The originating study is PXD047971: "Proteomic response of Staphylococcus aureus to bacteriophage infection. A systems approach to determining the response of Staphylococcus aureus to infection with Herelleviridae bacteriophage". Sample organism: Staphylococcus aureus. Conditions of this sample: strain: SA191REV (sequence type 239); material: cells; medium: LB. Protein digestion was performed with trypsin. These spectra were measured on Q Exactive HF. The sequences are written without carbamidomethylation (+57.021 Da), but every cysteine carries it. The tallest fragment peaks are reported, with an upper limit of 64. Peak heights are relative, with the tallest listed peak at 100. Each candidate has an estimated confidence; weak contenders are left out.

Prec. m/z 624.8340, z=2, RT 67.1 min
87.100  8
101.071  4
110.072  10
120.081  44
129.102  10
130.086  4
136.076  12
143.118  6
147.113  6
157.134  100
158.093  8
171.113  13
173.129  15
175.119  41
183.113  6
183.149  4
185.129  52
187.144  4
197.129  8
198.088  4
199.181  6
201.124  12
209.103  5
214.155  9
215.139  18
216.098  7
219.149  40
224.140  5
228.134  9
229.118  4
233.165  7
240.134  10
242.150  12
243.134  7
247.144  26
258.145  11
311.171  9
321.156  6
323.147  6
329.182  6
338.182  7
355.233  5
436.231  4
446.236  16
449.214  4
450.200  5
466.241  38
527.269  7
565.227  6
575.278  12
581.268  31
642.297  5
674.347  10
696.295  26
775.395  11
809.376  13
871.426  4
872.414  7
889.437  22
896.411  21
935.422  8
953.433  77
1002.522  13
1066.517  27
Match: VFINTVEGVDR 99%
Mods: none | Molecular formula: C55H89N15O18 | Monoisotopic mass: 1247.6510 Da | Bonds covered: 7 of 10 | Measured neutral mass: 1247.653 Da
Peak labels:
175.119,y1 +R
446.236,y4 +GVD
575.278,y5 +E
674.347,y6 +V
775.395,y7 +T
889.437,y8 +N
1002.522,y9 +I
247.144,b2 +VF
158.093,y1-NH3
871.426,y8-H2O
872.414,y8-NH3
219.149,a2
311.171,INT-H2O internal
329.182,INT internal
120.081,imm F